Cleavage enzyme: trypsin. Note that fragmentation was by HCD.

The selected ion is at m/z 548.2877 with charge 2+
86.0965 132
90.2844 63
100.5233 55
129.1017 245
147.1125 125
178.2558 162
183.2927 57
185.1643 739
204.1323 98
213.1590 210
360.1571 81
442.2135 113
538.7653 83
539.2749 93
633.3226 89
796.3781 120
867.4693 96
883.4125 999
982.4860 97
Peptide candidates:
* LVSYDNEKK [99%]
Modified residues: none; Formula: C48H78N12O17; Calculated mass: 1094.5608 Da; Mass error: +0.1 ppm; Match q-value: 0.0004; Order not fixed by the main ion series: D5-K8
Assignments:
Imm-L/I	86.0965
y1-H2O	129.1017
y1	147.1125
a2	185.1643
b2	213.1590
y7++	442.2135
precursor-H2O++	539.2749
y5	633.3226
y6	796.3781
y7	883.4125
y8	982.4860